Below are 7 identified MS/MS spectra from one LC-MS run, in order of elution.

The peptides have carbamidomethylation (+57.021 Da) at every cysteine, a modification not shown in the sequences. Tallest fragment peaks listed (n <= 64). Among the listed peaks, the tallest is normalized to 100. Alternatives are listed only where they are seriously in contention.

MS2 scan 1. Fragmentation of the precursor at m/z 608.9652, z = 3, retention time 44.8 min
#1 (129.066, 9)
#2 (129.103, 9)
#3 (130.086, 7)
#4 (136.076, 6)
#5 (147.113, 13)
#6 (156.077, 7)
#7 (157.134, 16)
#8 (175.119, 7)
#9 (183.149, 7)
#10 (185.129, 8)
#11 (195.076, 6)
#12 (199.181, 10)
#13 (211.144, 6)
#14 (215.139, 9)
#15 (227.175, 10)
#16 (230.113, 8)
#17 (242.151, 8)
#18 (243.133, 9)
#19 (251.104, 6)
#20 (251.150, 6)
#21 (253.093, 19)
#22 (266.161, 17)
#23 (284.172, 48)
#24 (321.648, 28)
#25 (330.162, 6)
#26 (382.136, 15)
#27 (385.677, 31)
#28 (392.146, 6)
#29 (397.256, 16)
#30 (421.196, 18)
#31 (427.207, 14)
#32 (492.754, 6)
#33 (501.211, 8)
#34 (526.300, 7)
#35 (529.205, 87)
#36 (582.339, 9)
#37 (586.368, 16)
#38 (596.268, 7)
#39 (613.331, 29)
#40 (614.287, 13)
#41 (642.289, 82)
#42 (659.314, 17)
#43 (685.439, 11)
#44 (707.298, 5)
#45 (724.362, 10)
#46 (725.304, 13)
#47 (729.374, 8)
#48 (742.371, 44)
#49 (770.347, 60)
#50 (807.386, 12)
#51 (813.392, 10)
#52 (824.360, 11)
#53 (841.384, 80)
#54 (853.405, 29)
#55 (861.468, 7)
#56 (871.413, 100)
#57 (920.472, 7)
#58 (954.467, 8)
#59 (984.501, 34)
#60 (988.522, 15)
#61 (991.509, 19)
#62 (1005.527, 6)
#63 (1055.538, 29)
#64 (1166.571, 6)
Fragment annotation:
y1 +K 147.113
y2 +H 284.172
y3 +L 397.256
y4 +E 526.300
y5 +S 613.331
y6 +E 742.371
y7 +E 871.413
y8 +I 984.501
y8++ 492.754
y9 +A 1055.538
b2 +HD 253.093
b3 +E 382.136
b4 +F 529.205
b5 +L 642.289
b5++ 321.648
b6 +Q 770.347
b6++ 385.677
b7 +A 841.384
b7++ 421.196
b8 +I 954.467
y1-H2O 129.103
y1-NH3 130.086
y2-H2O 266.161
y6-H2O 724.362
y7-H2O 853.405
y7-H2O++ 427.207
y10-NH3 1166.571
b7-NH3 824.360
a4 501.211
a5 614.287
a7 813.392
internal AI-CO 157.134
internal AI 185.129
internal IE-CO 215.139
internal LQ 242.151
internal IE 243.133
internal LH 251.150
internal SEL 330.162
internal DEF 392.146
Best match: HDEFLQAIEESELHK, probability 0.99
Modifications: none | Precursor mass error: +2.6 ppm
Another precursor seems to contribute: RPASVAM[Oxidation]INDAVALINR, charge 3, m/z 609.67; its peaks: y1 175.119, b6 582.339, y5 586.368, y6 685.439, b7 729.374

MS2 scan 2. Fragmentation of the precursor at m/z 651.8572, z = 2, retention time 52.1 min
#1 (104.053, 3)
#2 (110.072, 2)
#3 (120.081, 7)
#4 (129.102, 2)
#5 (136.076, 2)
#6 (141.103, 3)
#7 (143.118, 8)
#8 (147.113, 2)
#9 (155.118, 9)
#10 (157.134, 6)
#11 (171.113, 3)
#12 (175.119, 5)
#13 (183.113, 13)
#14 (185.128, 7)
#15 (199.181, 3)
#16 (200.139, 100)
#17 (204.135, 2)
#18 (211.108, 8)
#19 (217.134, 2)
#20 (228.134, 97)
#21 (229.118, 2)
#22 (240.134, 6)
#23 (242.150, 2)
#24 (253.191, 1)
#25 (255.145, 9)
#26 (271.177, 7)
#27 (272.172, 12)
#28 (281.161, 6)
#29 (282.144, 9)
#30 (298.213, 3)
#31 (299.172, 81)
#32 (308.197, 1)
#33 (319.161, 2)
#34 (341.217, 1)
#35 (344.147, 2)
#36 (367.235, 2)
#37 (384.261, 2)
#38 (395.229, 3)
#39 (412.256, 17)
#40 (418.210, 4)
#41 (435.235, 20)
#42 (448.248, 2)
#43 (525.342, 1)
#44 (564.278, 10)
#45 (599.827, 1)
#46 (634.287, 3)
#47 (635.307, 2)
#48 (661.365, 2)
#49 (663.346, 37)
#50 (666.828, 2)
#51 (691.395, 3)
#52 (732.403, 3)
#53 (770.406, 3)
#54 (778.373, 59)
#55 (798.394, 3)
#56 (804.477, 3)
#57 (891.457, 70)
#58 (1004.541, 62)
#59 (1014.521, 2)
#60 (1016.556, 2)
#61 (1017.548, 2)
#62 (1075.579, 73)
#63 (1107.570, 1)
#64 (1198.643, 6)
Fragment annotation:
y1 +R 175.119
y2 +P 272.172
y3 +Y 435.235
y4 +E 564.278
y5 +V 663.346
y6 +D 778.373
y7 +I 891.457
y8 +L 1004.541
y9 +A 1075.579
b2 +NL 228.134
b3 +A 299.172
b4 +L 412.256
b5 +I 525.342
y2-NH3 255.145
y3-NH3 418.210
b2-NH3 211.108
b3-H2O 281.161
b3-NH3 282.144
b4-NH3 395.229
b9-NH3 1014.521
a2 200.139
a3 271.177
a4 384.261
internal LA-CO 157.134
internal LA 185.128
internal ID 229.118
internal LAL 298.213
internal DVE 344.147
immonium Y 136.076
Best match: NLALIDVEYPR, probability 0.99
Modifications: none | Precursor mass error: +1.5 ppm

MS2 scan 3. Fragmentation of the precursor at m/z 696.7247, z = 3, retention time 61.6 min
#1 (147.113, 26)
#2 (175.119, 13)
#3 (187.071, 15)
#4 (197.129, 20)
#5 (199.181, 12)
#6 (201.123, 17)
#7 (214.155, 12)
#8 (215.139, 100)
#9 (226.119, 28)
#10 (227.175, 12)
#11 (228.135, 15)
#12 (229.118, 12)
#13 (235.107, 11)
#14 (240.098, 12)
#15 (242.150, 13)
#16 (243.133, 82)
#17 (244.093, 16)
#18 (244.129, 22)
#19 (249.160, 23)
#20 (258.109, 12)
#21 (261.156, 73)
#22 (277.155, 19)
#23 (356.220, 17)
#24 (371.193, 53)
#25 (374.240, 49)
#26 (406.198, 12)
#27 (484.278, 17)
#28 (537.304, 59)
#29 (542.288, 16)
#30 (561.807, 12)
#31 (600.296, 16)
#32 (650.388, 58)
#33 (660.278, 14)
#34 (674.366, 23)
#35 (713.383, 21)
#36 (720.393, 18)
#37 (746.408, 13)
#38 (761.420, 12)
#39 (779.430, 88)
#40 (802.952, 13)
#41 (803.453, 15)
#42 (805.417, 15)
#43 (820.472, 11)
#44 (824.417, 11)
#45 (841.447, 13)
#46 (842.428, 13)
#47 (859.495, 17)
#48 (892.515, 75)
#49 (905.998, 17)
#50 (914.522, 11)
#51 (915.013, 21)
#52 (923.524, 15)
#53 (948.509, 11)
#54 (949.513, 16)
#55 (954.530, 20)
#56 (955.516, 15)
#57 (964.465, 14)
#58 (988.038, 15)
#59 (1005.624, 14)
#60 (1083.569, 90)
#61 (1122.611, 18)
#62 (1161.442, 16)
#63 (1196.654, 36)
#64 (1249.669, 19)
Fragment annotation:
y1 +K 147.113
y2 +N 261.156
y3 +L 374.240
y4 +Y 537.304
y5 +L 650.388
y6 +E 779.430
y7 +L 892.515
y10 +DEI 1249.669
y12++ +NK 746.408
y13++ +L 802.952
y14++ +L 859.495
y15++ +Q 923.524
y16++ +E 988.038
b2 +IE 243.133
b3 +Q 371.193
b4 +L 484.278
b8 954.530
b9 +E 1083.569
b9++ 542.288
b10 +I 1196.654
y2-NH3 244.129
y6-H2O 761.420
y15-NH3++ 915.013
b15-NH3++ 905.998
a2 215.139
internal LL-CO 199.181
internal QL-CO 214.155
internal LL 227.175
internal LN 228.135
internal EQ-H2O 240.098
internal QL 242.150
internal LY-CO 249.160
internal EQ 258.109
internal LY 277.155
internal EIL 356.220
internal ELY 406.198
y13++ M+1 803.453
Best match: IEQLLNKDEILELYLNK, probability 0.99
Modifications: none | Precursor mass error: +0.4 ppm

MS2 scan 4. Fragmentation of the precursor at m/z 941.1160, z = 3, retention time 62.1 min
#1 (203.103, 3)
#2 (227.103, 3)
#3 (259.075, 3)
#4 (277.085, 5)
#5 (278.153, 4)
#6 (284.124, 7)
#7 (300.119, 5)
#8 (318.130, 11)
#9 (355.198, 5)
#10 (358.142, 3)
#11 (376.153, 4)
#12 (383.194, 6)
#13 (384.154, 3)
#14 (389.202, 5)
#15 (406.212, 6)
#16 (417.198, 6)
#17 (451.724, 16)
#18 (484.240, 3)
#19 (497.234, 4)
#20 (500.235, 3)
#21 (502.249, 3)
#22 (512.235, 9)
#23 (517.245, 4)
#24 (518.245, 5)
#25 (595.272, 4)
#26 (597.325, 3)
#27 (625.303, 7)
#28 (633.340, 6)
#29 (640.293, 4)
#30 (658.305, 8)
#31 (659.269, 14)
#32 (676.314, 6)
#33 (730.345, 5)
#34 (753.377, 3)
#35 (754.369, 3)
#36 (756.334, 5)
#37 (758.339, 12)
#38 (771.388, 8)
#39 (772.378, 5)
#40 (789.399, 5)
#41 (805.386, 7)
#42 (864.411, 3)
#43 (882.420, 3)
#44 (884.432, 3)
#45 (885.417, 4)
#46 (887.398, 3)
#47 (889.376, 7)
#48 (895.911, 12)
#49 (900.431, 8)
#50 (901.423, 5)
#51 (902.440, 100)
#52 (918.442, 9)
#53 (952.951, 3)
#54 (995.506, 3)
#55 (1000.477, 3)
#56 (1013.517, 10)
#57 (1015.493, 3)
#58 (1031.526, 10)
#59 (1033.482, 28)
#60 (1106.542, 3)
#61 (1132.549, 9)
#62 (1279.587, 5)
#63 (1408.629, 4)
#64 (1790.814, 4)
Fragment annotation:
y2 +MK 278.153
y3 +Q 406.212
y5 +NI 633.340
y7 +GD 805.386
y8 +P 902.440
y8++ 451.724
y9 +M 1033.482
y9++ 517.245
y10 +V 1132.549
y11 +M[Oxidation] 1279.587
y11++ 640.293
y12 +E 1408.629
y16 1790.814
y16++ 895.911
b2 +TT 203.103
b3 +D 318.130
b4 +V 417.198
b5 +T 518.245
b7 +GT 676.314
b8 +I 789.399
b9 +E 918.442
b10 +L 1031.526
y8-H2O 884.432
y8-NH3 885.417
y16-NH3++ 887.398
b3-H2O 300.119
b5-H2O 500.235
b7-H2O 658.305
b8-H2O 771.388
b9-H2O 900.431
b10-H2O 1013.517
a4 389.202
internal PE 227.103
internal EM[Oxidation]-H2O 259.075
internal EM[Oxidation] 277.085
internal PEG 284.124
internal VEM[Oxidation]-H2O 358.142
internal VEM[Oxidation] 376.153
internal PEGV 383.194
internal PGDN 384.154
internal PGDNI 497.234
internal PEGVE 512.235
internal PGDNIQ 625.303
internal PEGVEM[Oxidation] 659.269
b9-H2O M+1 901.423
Best match: TTDVTGTIELPEGVEM[Oxidation]VMPGDNIQMK, probability 0.99
Modifications: oxidation on M16 | Precursor mass error: +1.1 ppm

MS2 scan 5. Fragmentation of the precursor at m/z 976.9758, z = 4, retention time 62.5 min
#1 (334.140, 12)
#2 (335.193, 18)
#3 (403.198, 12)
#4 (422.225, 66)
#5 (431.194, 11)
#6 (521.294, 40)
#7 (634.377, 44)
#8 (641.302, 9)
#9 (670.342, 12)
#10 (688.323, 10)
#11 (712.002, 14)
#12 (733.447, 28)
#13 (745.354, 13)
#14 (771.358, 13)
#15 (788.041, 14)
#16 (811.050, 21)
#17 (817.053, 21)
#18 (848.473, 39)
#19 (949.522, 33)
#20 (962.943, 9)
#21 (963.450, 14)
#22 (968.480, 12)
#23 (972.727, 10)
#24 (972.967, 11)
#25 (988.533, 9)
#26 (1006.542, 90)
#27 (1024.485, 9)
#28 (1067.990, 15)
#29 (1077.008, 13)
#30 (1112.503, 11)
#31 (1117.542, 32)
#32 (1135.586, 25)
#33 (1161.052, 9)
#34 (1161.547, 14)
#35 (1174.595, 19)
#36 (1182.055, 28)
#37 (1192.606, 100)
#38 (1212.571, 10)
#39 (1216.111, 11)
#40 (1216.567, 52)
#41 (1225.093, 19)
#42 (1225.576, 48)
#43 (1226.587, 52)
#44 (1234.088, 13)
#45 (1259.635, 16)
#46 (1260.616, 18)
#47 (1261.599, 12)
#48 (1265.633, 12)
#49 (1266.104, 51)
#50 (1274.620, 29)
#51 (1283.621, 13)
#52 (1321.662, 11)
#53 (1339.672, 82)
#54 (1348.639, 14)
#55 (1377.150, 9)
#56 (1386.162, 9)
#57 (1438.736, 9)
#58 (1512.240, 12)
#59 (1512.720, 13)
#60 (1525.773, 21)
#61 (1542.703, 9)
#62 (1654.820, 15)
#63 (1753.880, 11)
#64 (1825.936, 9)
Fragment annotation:
y3 +STK 335.193
y4 +S 422.225
y5 +V 521.294
y6 +L 634.377
y7 +V 733.447
y8 +D 848.473
y9 +T 949.522
y10 +G 1006.542
y11 +E 1135.586
y12 +G 1192.606
y13 +F 1339.672
y13++ 670.342
y14 +V 1438.736
y15 +S 1525.773
y16 +E 1654.820
y17 +V 1753.880
y37+++ 1226.587
b25++ 1234.088
b26++ +V 1283.621
y10-H2O 988.533
y12-H2O 1174.595
y13-H2O 1321.662
b4-NH3 431.194
b10-NH3 1024.485
b12-NH3 1212.571
b16-H2O++ 771.358
b20-H2O++ 963.450
b22-NH3++ 1067.990
b24-NH3++ 1182.055
b25-NH3++ 1225.576
b27-NH3++ 1348.639
b28-NH3++ 1377.150
precursor-NH3++++ 972.727
internal FGE 334.140
precursor-NH3++++ M+1 972.967
Best match: QVGYINAHGTSTSAGDLAEAHAVESVFGEGTDVLVSSTK, probability 0.90
Modifications: none | Precursor mass error: -0.6 ppm

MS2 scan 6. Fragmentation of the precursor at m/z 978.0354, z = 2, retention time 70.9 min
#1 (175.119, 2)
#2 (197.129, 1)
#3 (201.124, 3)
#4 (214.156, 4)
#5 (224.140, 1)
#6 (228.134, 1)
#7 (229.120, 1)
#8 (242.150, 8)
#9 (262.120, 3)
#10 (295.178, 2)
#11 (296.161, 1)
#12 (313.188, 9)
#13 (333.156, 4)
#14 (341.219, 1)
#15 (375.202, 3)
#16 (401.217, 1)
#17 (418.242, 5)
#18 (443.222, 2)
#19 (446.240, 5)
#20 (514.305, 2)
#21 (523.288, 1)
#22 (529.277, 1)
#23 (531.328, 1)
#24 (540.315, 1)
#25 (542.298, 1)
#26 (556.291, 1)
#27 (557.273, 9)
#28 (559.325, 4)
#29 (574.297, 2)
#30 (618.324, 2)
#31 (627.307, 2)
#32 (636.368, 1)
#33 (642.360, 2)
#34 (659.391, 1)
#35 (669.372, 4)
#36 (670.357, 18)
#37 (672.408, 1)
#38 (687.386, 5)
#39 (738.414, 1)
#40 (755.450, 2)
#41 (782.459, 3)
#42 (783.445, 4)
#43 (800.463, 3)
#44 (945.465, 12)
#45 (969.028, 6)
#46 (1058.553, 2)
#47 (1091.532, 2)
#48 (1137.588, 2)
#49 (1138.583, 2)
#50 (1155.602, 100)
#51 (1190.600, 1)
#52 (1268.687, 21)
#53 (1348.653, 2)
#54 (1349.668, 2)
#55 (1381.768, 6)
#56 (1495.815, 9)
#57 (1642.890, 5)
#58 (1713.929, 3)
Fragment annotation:
y1 +R 175.119
y4 +GSV 418.242
y6 +AE 618.324
y9 +PTE 945.465
y10 +L 1058.553
y11 +P 1155.602
y12 +L 1268.687
y13 +L 1381.768
y14 +N 1495.815
y15 +F 1642.890
y16 +A 1713.929
b2 +QL 242.150
b3 +A 313.188
b5 +FN 574.297
b6 +L 687.386
b7 +L 800.463
y4-NH3 401.217
y5-H2O 529.277
y11-H2O 1137.588
y11-NH3 1138.583
b2-H2O 224.140
b3-H2O 295.178
b3-NH3 296.161
b5-H2O 556.291
b5-NH3 557.273
b6-H2O 669.372
b6-NH3 670.357
b7-H2O 782.459
b7-NH3 783.445
a2 214.156
a6 659.391
precursor-H2O++ 969.028
internal NL 228.134
internal FN 262.120
internal AFN 333.156
internal NLL 341.219
internal FNL 375.202
internal LAFN 446.240
Best match: QLAFNLLPLPTEAEGSVR, probability 0.99
Modifications: none | Precursor mass error: +2.0 ppm

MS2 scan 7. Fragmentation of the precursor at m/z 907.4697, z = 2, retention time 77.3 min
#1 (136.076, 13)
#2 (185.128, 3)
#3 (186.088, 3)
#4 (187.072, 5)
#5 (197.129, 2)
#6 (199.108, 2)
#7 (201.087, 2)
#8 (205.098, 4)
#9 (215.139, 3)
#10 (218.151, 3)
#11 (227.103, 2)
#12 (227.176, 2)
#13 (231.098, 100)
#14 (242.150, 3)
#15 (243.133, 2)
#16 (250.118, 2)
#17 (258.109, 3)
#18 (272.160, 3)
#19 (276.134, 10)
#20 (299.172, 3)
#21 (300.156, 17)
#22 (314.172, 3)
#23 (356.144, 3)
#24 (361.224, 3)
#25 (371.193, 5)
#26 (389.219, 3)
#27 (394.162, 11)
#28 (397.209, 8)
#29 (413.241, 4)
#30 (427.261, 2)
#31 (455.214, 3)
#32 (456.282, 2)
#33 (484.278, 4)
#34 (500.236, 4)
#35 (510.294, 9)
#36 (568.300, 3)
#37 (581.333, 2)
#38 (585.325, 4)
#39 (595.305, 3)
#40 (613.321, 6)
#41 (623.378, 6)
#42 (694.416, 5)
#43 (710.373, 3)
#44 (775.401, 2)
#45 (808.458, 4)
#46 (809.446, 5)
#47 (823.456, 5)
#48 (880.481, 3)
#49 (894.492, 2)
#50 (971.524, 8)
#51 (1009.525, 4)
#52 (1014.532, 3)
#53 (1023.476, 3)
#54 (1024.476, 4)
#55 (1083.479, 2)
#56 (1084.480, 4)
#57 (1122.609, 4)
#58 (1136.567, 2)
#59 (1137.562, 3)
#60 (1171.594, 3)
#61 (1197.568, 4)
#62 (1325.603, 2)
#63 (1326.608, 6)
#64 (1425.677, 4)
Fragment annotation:
y2 +PD 231.098
y3 +Y 394.162
b2 +GE 187.072
b3 +L 300.156
b4 +L 413.241
b5 +A 484.278
b6 +E 613.321
b7 +P 710.373
b8 +V 809.446
b9 +A 880.481
b10 +E 1009.525
b11 +I 1122.609
b6-H2O 595.305
a3 272.160
a5 456.282
a6 585.325
internal LA 185.128
internal AN 186.088
internal PV 197.129
internal EP-CO 199.108
internal AE 201.087
internal EL-CO 215.139
internal EP 227.103
internal LL 227.176
internal EL 243.133
internal LAN 299.172
internal LAE 314.172
internal AEPV 397.209
internal ELLA 427.261
internal PVAEI 510.294
internal PVAEIL 623.378
immonium Y 136.076
Best match: GELLAEPVAEILANYPD, probability 0.99
Modifications: none | Precursor mass error: +5.7 ppm
Another precursor seems to contribute: FGALVELNCETDFVAK, charge 2, m/z 906.94; its peaks: b2 205.098, y2 218.151, b3 276.134, b4 389.219, y9 1083.479, y11 1325.603

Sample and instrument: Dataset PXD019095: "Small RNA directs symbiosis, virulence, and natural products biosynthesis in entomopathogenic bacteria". The sample material stems from Photorhabdus laumondii. The proteins had been digested by trypsin. MS/MS acquired on Q Exactive.